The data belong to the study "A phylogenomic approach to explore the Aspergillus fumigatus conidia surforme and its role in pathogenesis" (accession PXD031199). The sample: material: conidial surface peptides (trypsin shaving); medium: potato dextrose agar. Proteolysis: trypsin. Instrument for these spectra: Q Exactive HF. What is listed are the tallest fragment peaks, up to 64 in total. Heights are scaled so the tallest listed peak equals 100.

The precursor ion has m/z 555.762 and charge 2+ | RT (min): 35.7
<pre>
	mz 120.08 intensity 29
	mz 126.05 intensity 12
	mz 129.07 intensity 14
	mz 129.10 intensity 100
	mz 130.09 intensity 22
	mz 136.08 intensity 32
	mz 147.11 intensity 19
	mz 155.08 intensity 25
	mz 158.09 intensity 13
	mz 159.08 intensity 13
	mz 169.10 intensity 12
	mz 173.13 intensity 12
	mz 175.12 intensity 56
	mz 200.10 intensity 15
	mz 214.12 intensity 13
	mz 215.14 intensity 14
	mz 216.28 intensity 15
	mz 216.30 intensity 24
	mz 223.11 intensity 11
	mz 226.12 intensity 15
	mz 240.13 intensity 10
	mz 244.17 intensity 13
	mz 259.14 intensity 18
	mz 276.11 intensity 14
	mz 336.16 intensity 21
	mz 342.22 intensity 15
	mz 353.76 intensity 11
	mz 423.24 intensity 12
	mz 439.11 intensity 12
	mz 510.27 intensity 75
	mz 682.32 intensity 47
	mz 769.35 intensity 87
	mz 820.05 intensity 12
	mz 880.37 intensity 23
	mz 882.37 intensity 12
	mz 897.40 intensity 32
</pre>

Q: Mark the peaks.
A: 175.12: y1+; 510.27: y4+; 682.32: y6+; 769.35: y7+; 214.12: b3+; 158.09: y1-NH3+; 259.14: y2-NH3+; 880.37: y8-NH3+; 336.16: int. SFT; 120.08: imm(F)

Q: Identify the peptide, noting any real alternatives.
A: GGVQSGDSFTR
Confidence in the match: 0.99

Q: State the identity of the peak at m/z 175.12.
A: Assignment for m/z 175.12: y1+, i.e. the last residue (R), charge 1+.

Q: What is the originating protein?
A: ATPase inhibitor, mitochondrial (IFM46972_08637, A0A8H3S378, Aspergillus udagawae), residues 38 to 48; number of other genes with the same peptide: 2.

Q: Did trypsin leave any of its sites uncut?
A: Missed sites: 0.